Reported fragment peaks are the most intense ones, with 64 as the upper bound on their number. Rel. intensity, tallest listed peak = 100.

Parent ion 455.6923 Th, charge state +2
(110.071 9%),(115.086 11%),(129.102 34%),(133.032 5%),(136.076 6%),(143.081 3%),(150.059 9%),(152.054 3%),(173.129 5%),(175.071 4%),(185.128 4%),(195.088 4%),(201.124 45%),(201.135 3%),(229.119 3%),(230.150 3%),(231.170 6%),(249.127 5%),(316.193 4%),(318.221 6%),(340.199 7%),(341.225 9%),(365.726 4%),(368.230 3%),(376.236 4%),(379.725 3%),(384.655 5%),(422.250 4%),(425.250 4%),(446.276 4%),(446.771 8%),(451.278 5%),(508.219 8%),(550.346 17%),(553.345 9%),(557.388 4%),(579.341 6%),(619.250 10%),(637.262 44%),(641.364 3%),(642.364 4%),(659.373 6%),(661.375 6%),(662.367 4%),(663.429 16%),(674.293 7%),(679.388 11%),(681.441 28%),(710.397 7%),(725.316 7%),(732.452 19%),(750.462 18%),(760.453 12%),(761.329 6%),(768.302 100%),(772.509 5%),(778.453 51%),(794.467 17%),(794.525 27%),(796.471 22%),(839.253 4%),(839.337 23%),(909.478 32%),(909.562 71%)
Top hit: AAMERDSM 99%
PTMs: none | Chemical formula: C34H59N11O14S2 | Calculated monoisotopic mass: 909.3684 Da | Mass error: +1.8 ppm | Share of listed intensity explained: 27% | Bond coverage: 6 of 7 | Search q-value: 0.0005 | Source protein: Interferon-induced protein with tetratricopeptide repeats 5 (IFIT5, Q13325) | Position in protein: 329-336 | Organism: Homo sapiens | Observed mass: 909.370 Da
Interpreted peaks: 115.086 a2; 143.081 b2; 150.059 y1; 384.655 y6²⁺; 508.219 y4; 619.250 y5-H2O; 637.262 y5; 674.293 b6; 761.329 b7; 768.302 y6; 839.337 y7

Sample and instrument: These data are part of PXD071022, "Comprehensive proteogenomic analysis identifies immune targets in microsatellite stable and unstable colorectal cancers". The biological source of the sample is Homo sapiens. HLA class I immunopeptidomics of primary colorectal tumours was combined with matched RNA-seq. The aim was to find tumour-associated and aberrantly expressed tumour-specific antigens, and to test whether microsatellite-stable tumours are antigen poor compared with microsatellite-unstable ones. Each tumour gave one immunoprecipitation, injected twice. The sample: material: primary tumor tissue (colon); clinical group: colorectal signet ring cell carcinoma; extract: HLA class I peptides (W6/32 immunoprecipitation). Measurement was carried out with no protease digestion. Instrument: Orbitrap Ascend.